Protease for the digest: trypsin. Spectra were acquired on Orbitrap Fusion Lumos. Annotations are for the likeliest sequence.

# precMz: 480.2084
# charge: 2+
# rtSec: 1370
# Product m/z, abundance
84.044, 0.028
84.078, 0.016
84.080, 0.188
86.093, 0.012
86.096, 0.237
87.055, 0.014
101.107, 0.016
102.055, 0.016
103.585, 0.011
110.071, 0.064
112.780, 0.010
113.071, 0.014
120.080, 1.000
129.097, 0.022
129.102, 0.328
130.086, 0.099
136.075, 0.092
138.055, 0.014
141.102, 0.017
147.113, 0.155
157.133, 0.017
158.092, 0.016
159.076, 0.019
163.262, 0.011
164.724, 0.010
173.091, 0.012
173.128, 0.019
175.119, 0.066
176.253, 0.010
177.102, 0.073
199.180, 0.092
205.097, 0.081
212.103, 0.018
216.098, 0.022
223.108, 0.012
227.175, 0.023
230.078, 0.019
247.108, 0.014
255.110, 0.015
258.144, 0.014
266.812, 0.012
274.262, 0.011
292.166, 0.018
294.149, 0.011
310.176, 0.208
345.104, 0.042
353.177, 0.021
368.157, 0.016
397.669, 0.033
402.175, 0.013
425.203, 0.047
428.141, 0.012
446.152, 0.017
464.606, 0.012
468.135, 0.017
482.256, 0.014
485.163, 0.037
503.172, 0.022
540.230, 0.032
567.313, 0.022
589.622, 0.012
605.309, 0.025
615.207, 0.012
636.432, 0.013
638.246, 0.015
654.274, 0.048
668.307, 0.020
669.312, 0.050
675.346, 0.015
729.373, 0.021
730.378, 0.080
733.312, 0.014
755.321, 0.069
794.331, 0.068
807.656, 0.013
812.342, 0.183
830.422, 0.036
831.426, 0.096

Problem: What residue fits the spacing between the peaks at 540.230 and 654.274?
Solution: It works out to 114.044, which fits asparagine (N) (residue mass 114.043).

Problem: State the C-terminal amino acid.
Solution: Lysine, symbol K.

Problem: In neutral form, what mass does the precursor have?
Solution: From (m/z − 1.00728) × 2 we get 958.402 Da.

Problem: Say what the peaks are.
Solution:
84.080,K-NH3 immonium
87.055,N immonium
101.107,K immonium
120.080,F immonium
129.102,y1-H2O+
130.086,y1-NH3+
136.075,Y immonium
147.113,y1+
159.076,internal GT
177.102,a2+
205.097,b2+
216.098,internal TN
230.078,internal ND
292.166,y2-H2O+
310.176,y2+
345.104,internal NDD
397.669,y7-H2O++
402.175,b4-H2O+
425.203,y3+
446.152,internal TNDD
540.230,y4+
654.274,y5+
755.321,y6+
794.331,y7-H2O+
812.342,y7+

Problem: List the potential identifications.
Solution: FGTNDDYK
P(correct): 0.99

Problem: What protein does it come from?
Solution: Alpha-amylase (CTM62_07360, A0A2D3L7P2), residues 217 to 224 (other genes whose proteins hold it: 9).

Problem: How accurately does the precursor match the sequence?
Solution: m/z calculated: 480.2089. Resulting error: -1.0 ppm.

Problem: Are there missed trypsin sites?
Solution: None.

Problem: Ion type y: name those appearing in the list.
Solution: y1, y2, y3, y4, y5, y6 and y7.